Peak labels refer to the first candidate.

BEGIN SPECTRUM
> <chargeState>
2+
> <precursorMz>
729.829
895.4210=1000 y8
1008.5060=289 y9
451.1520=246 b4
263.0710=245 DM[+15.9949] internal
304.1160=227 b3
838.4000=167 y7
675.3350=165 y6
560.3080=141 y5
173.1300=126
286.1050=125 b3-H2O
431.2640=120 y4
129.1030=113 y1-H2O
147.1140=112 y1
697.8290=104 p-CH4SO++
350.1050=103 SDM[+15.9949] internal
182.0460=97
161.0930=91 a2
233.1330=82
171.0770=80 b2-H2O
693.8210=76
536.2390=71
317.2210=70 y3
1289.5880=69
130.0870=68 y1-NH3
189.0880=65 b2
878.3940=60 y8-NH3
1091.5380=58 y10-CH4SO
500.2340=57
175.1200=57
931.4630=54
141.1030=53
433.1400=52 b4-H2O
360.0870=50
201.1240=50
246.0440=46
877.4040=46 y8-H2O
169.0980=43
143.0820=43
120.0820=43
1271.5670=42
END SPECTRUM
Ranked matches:
1) TSDM[+15.9949]IGYDENGLK [firm, 99%]
Molecular formula: C60H95N15O25S
Precursor neutral mass: 1457.643 Da

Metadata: The sample comes from Arabidopsis thaliana. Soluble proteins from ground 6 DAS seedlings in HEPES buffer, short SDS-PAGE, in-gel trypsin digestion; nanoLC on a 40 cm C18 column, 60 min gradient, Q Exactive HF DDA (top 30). The sample: strain: Col-0; genotype: wild type; material: seedlings (cotyledons); treatment: lincomycin; time: 6 days after sowing; extract: soluble protein fraction. Enzymatic digestion was performed using trypsin.